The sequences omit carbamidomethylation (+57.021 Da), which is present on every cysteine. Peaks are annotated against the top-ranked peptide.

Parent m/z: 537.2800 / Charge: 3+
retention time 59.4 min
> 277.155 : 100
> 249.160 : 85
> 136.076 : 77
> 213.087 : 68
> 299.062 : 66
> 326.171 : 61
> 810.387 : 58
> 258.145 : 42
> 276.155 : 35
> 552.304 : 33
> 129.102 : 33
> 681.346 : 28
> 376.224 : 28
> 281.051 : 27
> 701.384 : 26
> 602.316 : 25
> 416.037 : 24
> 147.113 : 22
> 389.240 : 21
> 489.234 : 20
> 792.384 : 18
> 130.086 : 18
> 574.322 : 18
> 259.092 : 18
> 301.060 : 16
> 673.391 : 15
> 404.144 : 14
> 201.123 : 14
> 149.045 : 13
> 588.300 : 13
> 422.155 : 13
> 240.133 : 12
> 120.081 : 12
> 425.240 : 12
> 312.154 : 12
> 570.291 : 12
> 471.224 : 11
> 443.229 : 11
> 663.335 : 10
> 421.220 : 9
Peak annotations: y1-H2O (129.102) | y1-NH3 (130.086) | Y immonium (136.076) | y1 (147.113) | internal PD (213.087) | a2 (249.160) | y2-H2O (258.145) | internal Q[+0.9840]E (259.092) | y2 (276.155) | b2 (277.155) | internal VPD (312.154) | internal PDL (326.171) | b3 (376.224) | y3 (389.240) | internal Q[+0.9840]EY-H2O (404.144) | internal Q[+0.9840]EY (422.155) | internal LVPD (425.240) | y4 (552.304) | b5-H2O (570.291) | b5 (588.300) | y5-H2O (663.335) | a6 (673.391) | y5 (681.346) | b6 (701.384) | y6-H2O (792.384) | y6 (810.387)
Likeliest peptide: YLVPDLVQ[+0.9840]EYIEK
Chance of being right: 90%
Also possible: n/a
Modified residues: deamidation on Q8 | Elemental formula: C76H116N14O24 | Precursor error: -6.5 ppm | Backbone bonds with an ion: 10 of 12 | From protein: Nicotinamide/nicotinic acid mononucleotide adenylyltransferase 1 (NMNAT1, Q9HAN9) | Location: 238-250 | Residues whose order the peaks leave open: Y1-L2, P4-D5

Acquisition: The sample was prepared from Homo sapiens. Proteolytic enzyme: trypsin. Fragmentation: HCD.